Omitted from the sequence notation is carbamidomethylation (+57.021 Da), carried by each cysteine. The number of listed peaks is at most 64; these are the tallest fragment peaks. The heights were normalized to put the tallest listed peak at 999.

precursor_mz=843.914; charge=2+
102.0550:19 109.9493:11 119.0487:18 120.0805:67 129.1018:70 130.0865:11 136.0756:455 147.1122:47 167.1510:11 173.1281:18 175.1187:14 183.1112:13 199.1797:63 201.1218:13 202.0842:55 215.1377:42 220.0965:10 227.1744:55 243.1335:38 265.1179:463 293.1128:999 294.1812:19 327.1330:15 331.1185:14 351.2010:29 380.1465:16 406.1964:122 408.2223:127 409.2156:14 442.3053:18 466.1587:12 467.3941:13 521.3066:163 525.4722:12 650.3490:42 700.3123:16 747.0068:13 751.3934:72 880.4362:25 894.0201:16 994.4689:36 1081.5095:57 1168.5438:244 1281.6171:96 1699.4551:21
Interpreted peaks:
  102.0550 imm(E)
  120.0805 imm(F)
  129.1018 y1-H2O
  130.0865 y1-NH3
  136.0756 imm(Y)
  147.1122 y1
  173.1281 int(LS-CO)
  183.1112 int(LS-H2O)
  199.1797 int(IL-CO)
  201.1218 int(LS)
  215.1377 int(EI-CO)
  227.1744 int(IL)
  243.1335 int(EI)
  265.1179 a2
  293.1128 b2
  294.1812 y2
  351.2010 y3
  406.1964 b3
  408.2223 y4
  521.3066 y5
  650.3490 y6
  751.3934 y7
  880.4362 y8
  994.4689 y9
  1081.5095 y10
  1168.5438 y11
  1281.6171 y12
Rank 1: YEILSSNETELGGFK
Reliability: 99%
PTMs: none
Formula: C75H115N17O27
Calculated mass: 1685.8148 Da
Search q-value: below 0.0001
Protein match: Peptide chain release factor 1 (prfA, A0AA87NP85)
Order not fixed by the main ion series: Y1-E2

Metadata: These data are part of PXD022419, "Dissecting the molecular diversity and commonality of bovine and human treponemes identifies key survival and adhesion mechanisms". Conditions of this sample: material: cell pellet. The protease here was trypsin. Analysis was carried out on Q Exactive.